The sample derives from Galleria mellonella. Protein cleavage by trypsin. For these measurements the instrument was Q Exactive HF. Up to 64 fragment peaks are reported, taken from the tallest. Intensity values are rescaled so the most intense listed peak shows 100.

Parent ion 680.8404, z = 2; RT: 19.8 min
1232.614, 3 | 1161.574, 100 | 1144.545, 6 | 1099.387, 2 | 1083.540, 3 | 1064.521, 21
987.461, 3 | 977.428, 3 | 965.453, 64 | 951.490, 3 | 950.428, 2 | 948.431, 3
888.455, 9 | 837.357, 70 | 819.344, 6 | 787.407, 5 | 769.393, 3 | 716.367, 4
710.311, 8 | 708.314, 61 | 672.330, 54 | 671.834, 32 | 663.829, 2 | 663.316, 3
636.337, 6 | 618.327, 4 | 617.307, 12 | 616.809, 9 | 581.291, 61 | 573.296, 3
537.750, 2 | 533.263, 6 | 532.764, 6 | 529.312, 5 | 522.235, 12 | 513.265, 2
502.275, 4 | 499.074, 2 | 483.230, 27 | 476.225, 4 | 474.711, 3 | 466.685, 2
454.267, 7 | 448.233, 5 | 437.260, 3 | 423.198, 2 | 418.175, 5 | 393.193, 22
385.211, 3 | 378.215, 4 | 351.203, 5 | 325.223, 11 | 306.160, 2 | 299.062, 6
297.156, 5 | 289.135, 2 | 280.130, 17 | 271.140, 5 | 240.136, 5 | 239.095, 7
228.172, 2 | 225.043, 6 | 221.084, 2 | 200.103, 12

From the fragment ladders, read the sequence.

For precursor m/z 680.8404 and charge 2+: neutral mass 1359.666 Da.

The y-ion series, read from the C-terminus, with a start of 19.018 (water plus a proton):
y2 306.160: +287.142 = a gap that fits M + R, or T + W (order open)
y3 393.193: +87.033 = S
y4 522.235: +129.042 = E
y5 708.314: +186.079 = W
y6 837.357: +129.043 = E
y7 965.453: +128.096 = K
y8 1064.521: +99.068 = V
y9 1161.574: +97.053 = P
y10 1232.614: +71.040 = A
Subtract the last y ion from the whole peptide (MH+): 128.06 = Q

b ions, from the N-terminus, starting at a proton (1.007):
b2 200.103: +199.096 = a gap that fits A + Q (order open)
b3 297.156: +97.053 = P

Combined: QAPVKEWES{287.142}. These steps give only the mass of each gap.

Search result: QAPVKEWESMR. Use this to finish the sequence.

287.142 = MR (calculated 287.142)
Peptide mass: 1359.661 Da (calculated).

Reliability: 99%
Ion assignments: {"b2": 200.103, "VK internal": 228.172, "b3-NH3": 280.130, "y2-NH3": 289.135, "b3": 297.156, "y2": 306.160, "PVK internal": 325.223, "b4-H2O": 378.215, "y3": 393.193, "PVKE internal": 454.267, "y7^2": 483.230, "y4": 522.235, "y8^2": 532.764, "y8^2 iso1": 533.263, "y9^2": 581.291, "y10^2": 616.809, "y10^2 iso1": 617.307, "b6-NH3": 636.337, "parent-H2O^2": 671.834, "parent-NH3^2": 672.330, "y5": 708.314, "PVKEWE internal": 769.393, "y6-H2O": 819.344, "y6": 837.357, "y7-NH3": 948.431, "y7": 965.453, "y8": 1064.521, "y9-NH3": 1144.545, "y9": 1161.574, "y10": 1232.614}